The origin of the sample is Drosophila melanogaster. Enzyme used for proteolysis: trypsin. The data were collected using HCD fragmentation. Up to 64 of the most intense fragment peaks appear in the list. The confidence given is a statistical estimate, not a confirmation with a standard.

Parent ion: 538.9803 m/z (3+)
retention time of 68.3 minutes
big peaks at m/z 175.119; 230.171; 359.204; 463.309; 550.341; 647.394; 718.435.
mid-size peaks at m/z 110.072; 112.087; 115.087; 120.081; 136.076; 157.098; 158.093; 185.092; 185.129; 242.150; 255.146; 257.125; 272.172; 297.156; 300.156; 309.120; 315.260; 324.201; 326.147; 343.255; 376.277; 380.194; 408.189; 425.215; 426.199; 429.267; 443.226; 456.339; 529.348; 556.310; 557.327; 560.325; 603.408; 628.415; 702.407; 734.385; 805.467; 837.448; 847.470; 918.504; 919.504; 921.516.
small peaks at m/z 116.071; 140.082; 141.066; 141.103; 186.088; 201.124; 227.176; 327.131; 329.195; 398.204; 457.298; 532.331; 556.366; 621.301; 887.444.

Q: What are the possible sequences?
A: QGASVILADLPSSK(tmt) (prob. 0.99)

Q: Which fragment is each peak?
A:
mz,ion
158.093,a2
186.088,b2
230.171,intact tag
257.125,b3
300.156,int(LAD)
324.201,y4++
326.147,b4-H2O
327.131,b4-NH3
376.277,y1
425.215,b5-H2O
426.199,b5-NH3
443.226,b5
463.309,y2
532.331,y3-H2O
550.341,y3
556.310,b6
647.394,y4
837.448,b9-H2O

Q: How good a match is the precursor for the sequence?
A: The error is 0.0 ppm, given a calculated m/z of 538.9803.

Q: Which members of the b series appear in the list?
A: b2, b3, b5 and b6.

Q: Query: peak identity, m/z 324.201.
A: The ion y4++ gives the peak at m/z 324.201; it corresponds to the last 4 residues (PSSK), charge 2+.